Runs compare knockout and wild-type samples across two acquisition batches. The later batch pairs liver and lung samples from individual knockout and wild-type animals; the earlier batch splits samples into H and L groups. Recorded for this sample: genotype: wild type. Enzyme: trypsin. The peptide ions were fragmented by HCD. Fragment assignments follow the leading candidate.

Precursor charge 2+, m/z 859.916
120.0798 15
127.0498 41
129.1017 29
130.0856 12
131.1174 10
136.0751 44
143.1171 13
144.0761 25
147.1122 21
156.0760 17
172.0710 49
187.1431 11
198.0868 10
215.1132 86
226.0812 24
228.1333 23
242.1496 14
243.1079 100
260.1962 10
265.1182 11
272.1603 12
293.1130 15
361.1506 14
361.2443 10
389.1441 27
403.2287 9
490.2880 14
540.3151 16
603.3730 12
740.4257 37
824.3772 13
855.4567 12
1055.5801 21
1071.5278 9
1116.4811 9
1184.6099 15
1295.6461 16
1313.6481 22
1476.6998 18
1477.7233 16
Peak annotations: y1 = 147.1122, y2 = 260.1962, y3 = 361.2443, y4 = 490.2880, y5 = 603.3730, y6 = 740.4257, y7 = 855.4567, y9 = 1055.5801, y10 = 1184.6099, y11 = 1313.6481, y12 = 1476.6998, b1 = 172.0710, b2 = 243.1079, y1-H2O = 129.1017, y1-NH3 = 130.0856, y11-H2O = 1295.6461, b2-NH3 = 226.0812, b3-NH3 = 389.1441, a1 = 144.0761, a2 = 215.1132, YE-CO internal = 265.1182, YE internal = 293.1130, immonium Y = 136.0751
Assignment: [Carbamidomethyl]-NAYEESLDHLETLK, probability 80%
Measured neutral mass: 1717.817 Da